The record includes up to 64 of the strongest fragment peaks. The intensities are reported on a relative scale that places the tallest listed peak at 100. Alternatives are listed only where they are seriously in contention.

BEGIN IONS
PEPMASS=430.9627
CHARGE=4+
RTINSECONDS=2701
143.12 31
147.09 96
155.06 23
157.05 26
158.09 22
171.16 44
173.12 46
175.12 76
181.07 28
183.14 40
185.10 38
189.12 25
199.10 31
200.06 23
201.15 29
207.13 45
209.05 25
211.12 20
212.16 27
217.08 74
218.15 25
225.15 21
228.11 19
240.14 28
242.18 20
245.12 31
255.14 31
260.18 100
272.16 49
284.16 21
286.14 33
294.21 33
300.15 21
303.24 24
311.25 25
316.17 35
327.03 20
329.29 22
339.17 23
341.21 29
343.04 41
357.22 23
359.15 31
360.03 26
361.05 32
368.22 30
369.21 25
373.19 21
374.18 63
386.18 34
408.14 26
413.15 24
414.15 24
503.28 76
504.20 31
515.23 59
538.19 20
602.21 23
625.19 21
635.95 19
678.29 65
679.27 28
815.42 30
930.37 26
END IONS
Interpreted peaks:
m/z 175.12: y1 +R
m/z 272.16: y2 +P
m/z 386.18: y3 +N
m/z 515.23: y4 +E
m/z 815.42: y6 +HY
m/z 408.14: y6(2+)
m/z 930.37: y7 +D
m/z 635.95: y10(2+) +KVI
m/z 157.05: y1-18
m/z 368.22: y3-18
m/z 217.08: b2-18
m/z 207.13: a2
m/z 294.21: a3
m/z 678.29: y5 or b6
Top candidate: AYSEKVIDHYENPR
Match confidence: secure
Elemental formula: C76H113N21O25; Precursor error: +0.0 ppm; Backbone bonds with an ion: 7 of 13; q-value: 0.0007; Neutral mass: 1719.822 Da; Stretches of unproven order: A1-E4, K5-I7, H9-Y10

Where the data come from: The sample comes from Escherichia coli. Conditions of this sample: material: cells. Protease: trypsin. The mass spectrometer used for acquisition was Orbitrap Fusion Lumos. The fragment scans are low resolution (about ±0.5 m/z).